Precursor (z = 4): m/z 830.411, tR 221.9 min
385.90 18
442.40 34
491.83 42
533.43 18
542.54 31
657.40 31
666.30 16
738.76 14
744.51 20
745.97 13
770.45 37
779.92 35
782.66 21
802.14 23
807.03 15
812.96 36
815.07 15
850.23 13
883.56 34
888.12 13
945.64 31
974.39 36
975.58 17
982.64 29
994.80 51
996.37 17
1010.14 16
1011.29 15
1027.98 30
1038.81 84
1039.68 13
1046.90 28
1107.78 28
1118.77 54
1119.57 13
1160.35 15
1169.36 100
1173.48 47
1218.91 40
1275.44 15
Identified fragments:
- 974.39: y(8)
- 666.30: y(11)^2
- 744.51: y(12)^2
- 802.14: y(13)^2
- 888.12: y(15)^2
- 945.64: y(16)^2
- 1010.14: y(17)^2
- 1038.81: y(18)^2
- 1118.77: y(19)^2
- 745.97: y(19)^3
- 1169.36: y(20)^2
- 779.92: y(20)^3
- 1218.91: y(21)^2
- 812.96: y(21)^3
- 1275.44: y(22)^2
- 657.40: b(4)
- 770.45: b(5)
- 385.90: b(5)^2
- 883.56: b(6)
- 442.40: b(6)^2
- 982.64: b(7)
- 491.83: b(7)^2
- 994.80: b(16)^2
- 1107.78: b(18)^2
- 1173.48: b(19)^2
- 1046.90: b(26)^3
- 975.58: y(8)+i
Putative IDs:
1. (tmt)-AVQELLVTC(cam)GEDTADRPEMPIFQHIGY 0.99
Matched intensity: 80%
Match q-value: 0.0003
Protein: Cytochrome P450 2D3 (Cyp2d3, P12938)
Measured neutral mass: 3317.615 Da

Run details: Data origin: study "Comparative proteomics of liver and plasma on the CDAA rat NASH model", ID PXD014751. The sample was sourced from Rattus norvegicus. Sample details: strain: Han Wistar (RjHan:WI); time: 12 weeks on diet; diet: CDAA and CSAA animals mixed in one TMT plex. The protease used was trypsin. Instrument = Orbitrap Fusion Lumos; fragmentation = CID. Fragment masses are of low resolution, good to about 0.5 m/z.